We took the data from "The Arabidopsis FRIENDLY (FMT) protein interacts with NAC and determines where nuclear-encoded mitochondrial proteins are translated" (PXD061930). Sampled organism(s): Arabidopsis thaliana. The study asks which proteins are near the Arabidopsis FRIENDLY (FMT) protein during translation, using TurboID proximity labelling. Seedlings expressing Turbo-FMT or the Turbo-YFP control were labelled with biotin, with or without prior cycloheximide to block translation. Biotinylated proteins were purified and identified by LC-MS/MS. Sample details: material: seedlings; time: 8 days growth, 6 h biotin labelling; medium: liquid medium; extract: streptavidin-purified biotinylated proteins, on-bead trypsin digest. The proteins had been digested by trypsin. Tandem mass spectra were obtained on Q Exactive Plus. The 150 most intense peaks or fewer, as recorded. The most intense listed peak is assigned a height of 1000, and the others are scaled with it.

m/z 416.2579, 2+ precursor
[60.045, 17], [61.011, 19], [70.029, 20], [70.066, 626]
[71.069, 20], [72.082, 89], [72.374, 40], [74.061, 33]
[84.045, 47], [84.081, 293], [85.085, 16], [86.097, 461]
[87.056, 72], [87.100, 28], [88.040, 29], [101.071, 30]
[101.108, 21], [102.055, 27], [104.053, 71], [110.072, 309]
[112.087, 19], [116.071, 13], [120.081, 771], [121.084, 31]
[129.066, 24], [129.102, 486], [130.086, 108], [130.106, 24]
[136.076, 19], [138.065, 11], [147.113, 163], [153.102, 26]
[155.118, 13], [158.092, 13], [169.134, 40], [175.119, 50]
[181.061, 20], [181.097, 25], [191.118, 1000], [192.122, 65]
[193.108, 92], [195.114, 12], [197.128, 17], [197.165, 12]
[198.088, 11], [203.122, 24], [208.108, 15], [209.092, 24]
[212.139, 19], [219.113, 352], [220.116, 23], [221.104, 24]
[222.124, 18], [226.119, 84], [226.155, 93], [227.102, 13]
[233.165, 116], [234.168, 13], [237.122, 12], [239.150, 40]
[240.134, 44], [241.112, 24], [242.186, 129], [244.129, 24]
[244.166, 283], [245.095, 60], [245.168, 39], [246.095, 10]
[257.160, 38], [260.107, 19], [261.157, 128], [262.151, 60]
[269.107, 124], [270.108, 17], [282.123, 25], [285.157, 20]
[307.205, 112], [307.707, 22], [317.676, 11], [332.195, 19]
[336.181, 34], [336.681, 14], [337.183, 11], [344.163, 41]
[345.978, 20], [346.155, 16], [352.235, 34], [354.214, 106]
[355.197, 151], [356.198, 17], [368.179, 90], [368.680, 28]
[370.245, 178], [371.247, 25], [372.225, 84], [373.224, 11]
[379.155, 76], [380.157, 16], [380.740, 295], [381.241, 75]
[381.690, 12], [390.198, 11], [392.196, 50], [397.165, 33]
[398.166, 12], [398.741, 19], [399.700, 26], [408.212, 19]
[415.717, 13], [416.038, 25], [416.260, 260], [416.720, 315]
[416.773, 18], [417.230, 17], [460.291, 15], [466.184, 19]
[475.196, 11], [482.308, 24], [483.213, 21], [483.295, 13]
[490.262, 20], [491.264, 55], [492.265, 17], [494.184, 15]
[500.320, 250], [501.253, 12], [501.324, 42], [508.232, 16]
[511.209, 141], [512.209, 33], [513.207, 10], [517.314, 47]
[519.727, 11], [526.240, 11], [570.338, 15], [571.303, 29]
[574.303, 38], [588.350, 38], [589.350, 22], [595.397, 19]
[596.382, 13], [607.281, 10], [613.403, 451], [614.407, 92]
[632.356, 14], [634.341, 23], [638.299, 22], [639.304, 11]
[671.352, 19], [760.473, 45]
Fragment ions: y1 +K (147.11) | y2 +P (244.17) | y3 +Q (372.23) | y4 +K (500.32) | y5 +L (613.40) | y5^2+ (307.21) | y6 +F (760.47) | y6^2+ (380.74) | b2 +AF (219.11) | b3 +L (332.20) | b4 +K (460.29) | b5 +Q (588.35) | y1-H2O (129.10) | y1-NH3 (130.09) | y2-H2O (226.16) | y3-H2O (354.21) | y3-NH3 (355.20) | y4-H2O (482.31) | y4-NH3 (483.30) | y5-NH3 (596.38) | b5-H2O (570.34) | a2 (191.12) | p^2+ (416.26) | internal QP (226.12) | internal LK (242.19) | internal KQ (257.16) | internal LKQ (370.25) | internal FLKQ (517.31) | Imm-P (70.07) | Imm-Q-NH3 (84.05) | Imm-K-NH3 (84.08) | Imm-L/I (86.10) | Imm-Q (101.07) | Imm-K (101.11) | Imm-F (120.08) | Imm-P M+1 (71.07) | Imm-K-NH3 M+1 (85.09) | Imm-L/I M+1 (87.10) | Imm-F M+1 (121.08) | y1-H2O M+1 (130.11) | a2 M+1 (192.12) | b2 M+1 (220.12) | y2 M+1 (245.17) | y5^2+ M+1 (307.71) | y3-NH3 M+1 (356.20) | internal LKQ M+1 (371.25) | y6^2+ M+1 (381.24) | y4 M+1 (501.32) | b5 M+1 (589.35) | y5 M+1 (614.41)
Proposed sequence: AFLKQPK (99%)
Mods: none
Backbone bonds with an ion: 6 of 6
Order not fixed by the main ion series: none
Further peaks fit a co-eluting peptide: HMQNPM[+15.9949]VMNK, 3+, precursor 415.86. Ions: y2 (261.16) | b2 (269.11) | y3 (392.20) | b3 (397.17) | y4 (491.26) | b4 (511.21) | y5 (638.30)